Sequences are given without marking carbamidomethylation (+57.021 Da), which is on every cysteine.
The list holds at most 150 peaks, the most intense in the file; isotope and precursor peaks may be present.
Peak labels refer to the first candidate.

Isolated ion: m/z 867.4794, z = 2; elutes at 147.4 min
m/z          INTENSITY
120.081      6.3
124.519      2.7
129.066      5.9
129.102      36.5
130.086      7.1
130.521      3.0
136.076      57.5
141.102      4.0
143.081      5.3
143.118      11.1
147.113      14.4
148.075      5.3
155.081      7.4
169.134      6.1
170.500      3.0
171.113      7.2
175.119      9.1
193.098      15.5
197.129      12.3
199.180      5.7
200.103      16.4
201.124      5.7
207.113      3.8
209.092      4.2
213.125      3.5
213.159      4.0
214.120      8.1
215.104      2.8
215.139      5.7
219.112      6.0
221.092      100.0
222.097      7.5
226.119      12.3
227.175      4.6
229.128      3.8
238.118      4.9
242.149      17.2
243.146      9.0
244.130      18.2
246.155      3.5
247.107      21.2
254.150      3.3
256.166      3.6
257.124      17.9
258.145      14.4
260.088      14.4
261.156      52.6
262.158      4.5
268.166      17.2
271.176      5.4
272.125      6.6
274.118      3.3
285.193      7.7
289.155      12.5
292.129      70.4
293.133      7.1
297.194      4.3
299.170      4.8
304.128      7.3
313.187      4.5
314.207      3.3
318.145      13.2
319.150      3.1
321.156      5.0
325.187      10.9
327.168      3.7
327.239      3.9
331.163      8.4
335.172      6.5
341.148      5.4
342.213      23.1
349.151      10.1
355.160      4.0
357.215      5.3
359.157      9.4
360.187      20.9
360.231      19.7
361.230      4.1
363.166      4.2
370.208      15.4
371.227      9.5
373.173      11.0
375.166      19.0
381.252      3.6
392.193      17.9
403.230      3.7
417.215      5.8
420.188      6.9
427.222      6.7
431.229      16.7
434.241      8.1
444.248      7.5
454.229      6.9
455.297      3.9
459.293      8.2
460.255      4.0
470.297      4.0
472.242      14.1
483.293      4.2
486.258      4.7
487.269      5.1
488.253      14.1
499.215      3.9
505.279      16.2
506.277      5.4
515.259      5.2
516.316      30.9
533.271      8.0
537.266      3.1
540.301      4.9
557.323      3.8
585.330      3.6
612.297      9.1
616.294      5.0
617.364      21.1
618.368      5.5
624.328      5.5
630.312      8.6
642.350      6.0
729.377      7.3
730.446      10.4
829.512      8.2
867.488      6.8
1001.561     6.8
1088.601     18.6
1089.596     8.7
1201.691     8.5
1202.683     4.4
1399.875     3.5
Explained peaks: y1 (147.113), y2 (261.156), y3 (360.231), y4 (459.293), y5 (516.316), y6 (617.364), y7 (730.446), y8 (829.512), y10 (1001.561), y11 (1088.601), y12 (1201.691), b2 (221.092), b3 (292.129), b4 (363.166), b5 (420.188), b6 (533.271), y1-H2O (129.102), y1-NH3 (130.086), y2-H2O (243.146), y2-NH3 (244.130), y3-H2O (342.213), b3-H2O (274.118), b6-H2O (515.259), a2 (193.098), a4 (335.172), a5 (392.193), a6 (505.279), int(GA) (129.066), int(AA) (143.081), int(GL-CO) (143.118), int(GL) (171.113), int(LT-H2O) (197.129), int(LL-CO) (199.180), int(GAA) (200.103), int(LS) (201.124), int(VL) (213.159), int(VN) (214.120), int(DV) (215.104), int(LT) (215.139), int(LL) (227.175), int(AGL) (242.149), int(GVV) (256.166), int(GAAG) (257.124), int(LSG) (258.145), int(SGD) (260.088), int(GDV) (272.125), int(VVN) (313.187), int(LLS) (314.207), int(TGVV) (357.215), int(SGDV) (359.157), int(GVVN) (370.208), int(GLLS) (371.227), int(LSGD) (373.173), immonium Y (136.076), b2 isotope (222.097), y2 isotope (262.158), b3 isotope (293.133), a6 isotope (506.277), y6 isotope (618.368), y11 isotope (1089.596)
First choice: YGAAGLLSGDVLTGVVNK
Est. probability: 99%
Formula: C77H128N20O25
Calculated mass: 1732.9359 Da
Precursor error: +4.8 ppm
Intensity explained: 65%
Bond coverage: 15 of 17
Species: Chlamydomonas reinhardtii
Precursor neutral mass: 1732.944 Da
Residues the ladder does not order: Y1-G2, G9-D10

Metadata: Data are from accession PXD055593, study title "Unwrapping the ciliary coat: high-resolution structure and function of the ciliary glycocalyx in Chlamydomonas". Sample organism: Chlamydomonas reinhardtii. The proteins underwent trypsin digestion. MS/MS on Q Exactive HF, fragmentation by HCD.